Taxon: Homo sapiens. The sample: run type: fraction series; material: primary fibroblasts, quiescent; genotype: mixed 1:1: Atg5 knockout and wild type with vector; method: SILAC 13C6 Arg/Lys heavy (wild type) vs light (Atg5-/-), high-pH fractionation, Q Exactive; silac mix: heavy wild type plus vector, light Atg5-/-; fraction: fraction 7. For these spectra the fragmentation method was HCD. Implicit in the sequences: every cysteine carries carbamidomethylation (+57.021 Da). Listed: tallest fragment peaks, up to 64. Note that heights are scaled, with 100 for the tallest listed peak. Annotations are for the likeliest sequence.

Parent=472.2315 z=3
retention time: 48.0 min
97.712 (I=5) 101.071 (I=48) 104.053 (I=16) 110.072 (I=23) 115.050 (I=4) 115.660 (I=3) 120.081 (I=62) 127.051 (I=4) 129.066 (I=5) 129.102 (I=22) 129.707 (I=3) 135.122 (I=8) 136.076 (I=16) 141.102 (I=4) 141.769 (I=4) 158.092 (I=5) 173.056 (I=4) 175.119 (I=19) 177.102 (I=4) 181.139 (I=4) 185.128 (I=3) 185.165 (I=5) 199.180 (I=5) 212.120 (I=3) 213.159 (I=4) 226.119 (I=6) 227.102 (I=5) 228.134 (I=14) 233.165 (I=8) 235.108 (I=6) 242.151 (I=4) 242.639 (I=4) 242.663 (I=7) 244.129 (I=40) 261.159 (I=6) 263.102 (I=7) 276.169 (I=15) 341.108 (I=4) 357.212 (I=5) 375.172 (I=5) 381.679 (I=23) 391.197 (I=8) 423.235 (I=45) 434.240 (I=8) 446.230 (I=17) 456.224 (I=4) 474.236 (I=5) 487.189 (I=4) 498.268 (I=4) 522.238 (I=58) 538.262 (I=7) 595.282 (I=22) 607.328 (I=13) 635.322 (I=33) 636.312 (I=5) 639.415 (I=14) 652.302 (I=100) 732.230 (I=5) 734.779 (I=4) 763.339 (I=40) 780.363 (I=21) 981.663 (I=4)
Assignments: 101.07: imm(Q), 104.05: imm(M), 115.05: internal-GG, 120.08: imm(F), 158.09: y1-NH3, 173.06: internal-GD, 175.12: y1, 212.12: y3^2, 226.12: b2-H2O, 227.10: b2-NH3, 235.11: internal-DF-CO, 242.15: internal-IQ, 244.13: b2, 263.10: internal-DF, 276.17: y2, 381.68: y7-H2O^2, 391.20: b3, 423.24: y3, 522.24: b4, 538.26: y4, 595.28: y5, 607.33: a5, 635.32: b5, 652.30: y6, 763.34: y7-NH3, 780.36: y7
Proposed sequence: KDFMIQGGDFTR - 0.99
PTMs: none; Calculated mass: 1413.6711 Da; Mass error: +1.1 ppm; Intensity explained: 71%; Protein match: Peptidyl-prolyl cis-trans isomerase B (PPIB, P23284); Location: 98-109; Observed mass: 1413.673 Da